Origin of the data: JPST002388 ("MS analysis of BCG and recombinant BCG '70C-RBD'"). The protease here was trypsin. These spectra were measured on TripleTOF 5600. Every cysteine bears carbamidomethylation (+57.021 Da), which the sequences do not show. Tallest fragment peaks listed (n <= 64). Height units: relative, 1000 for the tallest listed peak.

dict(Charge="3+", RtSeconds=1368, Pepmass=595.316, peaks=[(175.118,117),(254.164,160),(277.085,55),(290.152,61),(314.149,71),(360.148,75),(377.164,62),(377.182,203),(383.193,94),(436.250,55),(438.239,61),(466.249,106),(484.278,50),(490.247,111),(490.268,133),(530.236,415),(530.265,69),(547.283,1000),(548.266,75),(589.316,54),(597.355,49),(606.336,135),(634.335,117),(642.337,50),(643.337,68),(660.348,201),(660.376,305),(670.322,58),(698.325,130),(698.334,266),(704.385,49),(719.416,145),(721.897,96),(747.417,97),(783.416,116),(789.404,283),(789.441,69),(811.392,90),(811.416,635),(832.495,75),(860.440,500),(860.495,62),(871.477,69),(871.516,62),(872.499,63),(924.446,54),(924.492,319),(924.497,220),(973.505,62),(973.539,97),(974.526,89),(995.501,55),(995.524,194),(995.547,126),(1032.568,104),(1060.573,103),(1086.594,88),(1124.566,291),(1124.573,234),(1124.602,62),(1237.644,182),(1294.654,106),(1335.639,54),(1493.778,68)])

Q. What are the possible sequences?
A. RPEM(ox)PALLAELGLSDR, probability 99%

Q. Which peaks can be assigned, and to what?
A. 175.118 = y1, 377.182 = y3, 490.268 = y4, 547.283 = y5, 660.376 = y6, 789.404 = y7, 860.440 = y8, 973.539 = y9, 1086.594 = y10, 254.164 = b2, 530.236 = b4, 314.149 = b5²⁺, 698.325 = b6, 811.416 = b7, 924.497 = b8, 995.524 = b9, 1124.573 = b10, 1237.644 = b11, 704.385 = b13²⁺, 360.148 = y3-NH3, 530.265 = y5-NH3, 643.337 = y6-NH3, 747.417 = b7-CH4SO, 860.495 = b8-CH4SO, 1060.573 = b10-CH4SO, 783.416 = a7, 589.316 = precursor-H2O³⁺, 277.085 = internal-EM(ox)